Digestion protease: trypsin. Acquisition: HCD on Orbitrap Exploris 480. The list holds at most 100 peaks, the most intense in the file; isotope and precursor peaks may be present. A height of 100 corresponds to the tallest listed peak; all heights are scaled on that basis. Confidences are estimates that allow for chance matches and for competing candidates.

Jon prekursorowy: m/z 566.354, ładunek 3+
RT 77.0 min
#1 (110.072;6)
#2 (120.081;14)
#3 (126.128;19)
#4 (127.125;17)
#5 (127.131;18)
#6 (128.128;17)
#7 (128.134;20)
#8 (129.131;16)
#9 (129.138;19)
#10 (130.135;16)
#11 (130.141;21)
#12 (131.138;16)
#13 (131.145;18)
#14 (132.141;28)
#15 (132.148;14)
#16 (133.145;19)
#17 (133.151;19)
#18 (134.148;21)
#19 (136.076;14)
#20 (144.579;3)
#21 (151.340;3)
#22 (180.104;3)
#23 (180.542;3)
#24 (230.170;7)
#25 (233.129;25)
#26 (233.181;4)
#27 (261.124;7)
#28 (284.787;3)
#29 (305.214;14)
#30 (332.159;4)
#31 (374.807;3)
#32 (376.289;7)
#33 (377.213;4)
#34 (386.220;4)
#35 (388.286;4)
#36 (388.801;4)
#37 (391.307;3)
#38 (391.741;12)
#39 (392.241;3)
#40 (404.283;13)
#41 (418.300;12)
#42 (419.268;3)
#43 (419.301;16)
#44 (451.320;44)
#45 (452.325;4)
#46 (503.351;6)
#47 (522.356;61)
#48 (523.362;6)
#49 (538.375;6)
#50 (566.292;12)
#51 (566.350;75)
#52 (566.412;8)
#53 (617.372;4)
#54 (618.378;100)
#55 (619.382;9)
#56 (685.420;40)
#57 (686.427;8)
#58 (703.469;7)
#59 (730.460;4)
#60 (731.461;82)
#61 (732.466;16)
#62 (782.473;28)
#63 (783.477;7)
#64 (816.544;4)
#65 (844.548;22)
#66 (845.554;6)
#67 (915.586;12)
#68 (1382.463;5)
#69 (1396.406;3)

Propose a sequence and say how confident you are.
{"[+304.2071]-VVDLLAPYAK[+304.2071]": "99%"}

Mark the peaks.
tag reporter 126.128 | tag reporter 127.125 | tag reporter 127.131 | tag reporter 128.128 | tag reporter 128.134 | tag reporter 129.131 | tag reporter 129.138 | tag reporter 130.135 | tag reporter 130.141 | tag reporter 131.138 | tag reporter 131.145 | tag reporter 132.141 | tag reporter 132.148 | tag reporter 133.145 | tag reporter 133.151 | tag reporter 134.148 | immonium Y 136.076 | internal PY-28 233.129 | internal PY 261.124 | whole tag 305.214 | internal APY 332.159 | a1 376.289 | y4(2+) 391.741 | y4(2+) iso1 392.241 | b1 404.283 | y1 451.320 | y1 iso1 452.325 | b2 503.351 | y2 522.356 | y2 iso1 523.362 | b3 618.378 | b3 iso1 619.382 | y3 685.420 | y3 iso1 686.427 | a4 703.469 | b4 731.461 | b4 iso1 732.466 | y4 782.473 | y4 iso1 783.477 | b5 844.548 | b5 iso1 845.554 | b6 915.586

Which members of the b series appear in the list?
b1, b2, b3, b4, b5 and b6.